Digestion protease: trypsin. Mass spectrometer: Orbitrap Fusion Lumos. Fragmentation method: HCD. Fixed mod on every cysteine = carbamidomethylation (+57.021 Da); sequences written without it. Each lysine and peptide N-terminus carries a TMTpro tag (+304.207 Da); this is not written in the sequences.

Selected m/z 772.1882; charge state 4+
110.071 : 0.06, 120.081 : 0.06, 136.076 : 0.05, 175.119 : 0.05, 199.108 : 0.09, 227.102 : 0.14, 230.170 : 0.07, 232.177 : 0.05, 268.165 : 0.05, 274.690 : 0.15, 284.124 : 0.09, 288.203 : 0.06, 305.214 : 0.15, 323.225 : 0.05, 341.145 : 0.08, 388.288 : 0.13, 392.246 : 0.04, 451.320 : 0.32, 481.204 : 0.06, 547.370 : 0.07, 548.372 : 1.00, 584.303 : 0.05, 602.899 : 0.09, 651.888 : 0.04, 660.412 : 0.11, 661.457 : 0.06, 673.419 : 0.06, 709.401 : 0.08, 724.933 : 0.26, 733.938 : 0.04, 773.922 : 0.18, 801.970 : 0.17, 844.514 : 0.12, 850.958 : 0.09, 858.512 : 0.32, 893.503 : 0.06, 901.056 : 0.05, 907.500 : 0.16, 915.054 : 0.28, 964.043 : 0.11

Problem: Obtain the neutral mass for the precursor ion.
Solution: 3084.724 Da, i.e. (m/z − 1.00728) × 4.

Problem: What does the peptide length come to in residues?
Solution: Residues: 21.

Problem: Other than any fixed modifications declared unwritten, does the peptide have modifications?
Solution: Yes, the peptide is modified: phosphorylation on S3.

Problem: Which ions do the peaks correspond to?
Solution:
ion	m/z
y1	451.320
y2	548.372
y2^2	274.690
y3	661.457
b1	392.246
b6^2	651.888
b7^2	709.401
b8^2	773.922
b10^2	850.958
b11^2	907.500
b12^2	964.043
b4-H3PO4	673.419
b6-H3PO4^2	602.899
b7-H3PO4^2	660.412
b8-H3PO4^2	724.933
b10-H3PO4^2	801.970
b11-H3PO4^2	858.512
b12-H3PO4^2	915.054
EP-CO internal	199.108
EP internal	227.102
PGL internal	268.165
EPG internal	284.124
PEGG internal	341.145
whole tag	305.214

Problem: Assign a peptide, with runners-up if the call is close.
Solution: SVS(+79.97)LVKDEPGLLPEGGSALPK, highly likely, 95%